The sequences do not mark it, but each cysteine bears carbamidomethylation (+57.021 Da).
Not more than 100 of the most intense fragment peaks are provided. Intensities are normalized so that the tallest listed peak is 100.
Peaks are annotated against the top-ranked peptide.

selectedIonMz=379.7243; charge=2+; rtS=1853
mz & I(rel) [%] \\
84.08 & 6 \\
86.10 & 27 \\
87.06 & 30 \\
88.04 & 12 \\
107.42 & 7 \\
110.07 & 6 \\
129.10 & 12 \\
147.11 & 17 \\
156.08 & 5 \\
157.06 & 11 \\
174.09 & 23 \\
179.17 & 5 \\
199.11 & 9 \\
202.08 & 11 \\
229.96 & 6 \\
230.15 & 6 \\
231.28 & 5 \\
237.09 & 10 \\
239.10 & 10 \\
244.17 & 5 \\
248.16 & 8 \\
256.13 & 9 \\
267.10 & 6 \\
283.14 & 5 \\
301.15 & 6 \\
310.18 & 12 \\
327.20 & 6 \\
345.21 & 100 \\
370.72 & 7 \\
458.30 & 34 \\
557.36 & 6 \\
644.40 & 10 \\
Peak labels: 147.11 = y1 | 248.16 = y2 | 345.21 = y3 | 458.30 = y4 | 557.36 = y5 | 644.40 = y6 | 202.08 = b2 | 301.15 = b3 | 129.10 = y1-18 | 230.15 = y2-18 | 327.20 = y3-18 | 283.14 = b3-18 | 87.06 = a1 | 174.09 = a2 | 370.72 = p-18^2 | 199.11 = internal PT | 84.08 = imm K-17 | 86.10 = imm L/I
First choice: NSVIPTK
Posterior probability: 0.99
Mods: none
Chemical formula: C33H59N9O11
Calculated mass: 757.4334 Da
Intensity explained: 75%
Observed mass: 757.434 Da
Residues the ladder does not order: none

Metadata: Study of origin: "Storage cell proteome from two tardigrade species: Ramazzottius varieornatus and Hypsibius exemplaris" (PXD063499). The study covers Ramazzottius varieornatus and Hypsibius exemplaris. Sample details: material: storage cells; treatment: starved 48 h. The proteins had been digested by trypsin. The instrument in this experiment was Orbitrap Exploris 480; ions were fragmented by HCD.